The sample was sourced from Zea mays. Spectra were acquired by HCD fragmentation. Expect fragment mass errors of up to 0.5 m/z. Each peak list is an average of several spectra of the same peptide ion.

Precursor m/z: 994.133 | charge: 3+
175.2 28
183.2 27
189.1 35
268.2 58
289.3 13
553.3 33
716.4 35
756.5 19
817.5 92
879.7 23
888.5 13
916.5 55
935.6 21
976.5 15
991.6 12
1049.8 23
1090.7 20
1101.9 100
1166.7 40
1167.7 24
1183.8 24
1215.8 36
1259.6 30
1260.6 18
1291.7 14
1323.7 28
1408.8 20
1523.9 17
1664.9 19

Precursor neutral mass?
Neutral mass: 2979.377 Da; formula: (m/z − 1.00728) × 3.

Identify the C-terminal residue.
That is arginine (R).

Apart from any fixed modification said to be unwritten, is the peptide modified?
Yes, this peptide carries oxidation on M13.

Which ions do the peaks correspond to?
175.2 (y1), 289.3 (y2), 553.3 (y4), 716.4 (y5), 817.5 (y6), 916.5 (y7), 1166.7 (y9), 1408.8 (y11), 1523.9 (y12), 879.7 (y14^2), 1049.8 (y17^2), 756.5 (y19^3), 888.5 (y22^3), 189.1 (b2), 1167.7 (y9+i)

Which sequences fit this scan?
GMEFSYPAVIQSM[Oxidation]DELIHVTYTYNR
Certainty: 85%
Lower-ranked matches: GM[Oxidation]EFSYPAVIQSMDELIHVTYTYNR, 15%
The peaks do not settle the modification site.

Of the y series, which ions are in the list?
y1, y2, y4, y5, y6, y7, y9, y11, y12, y14, y17, y19 and y22.

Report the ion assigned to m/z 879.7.
Peak m/z 879.7 -> y14^2: the last 14 residues (SMDELIHVTYTYNR), charge 2+.

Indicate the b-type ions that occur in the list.
b2.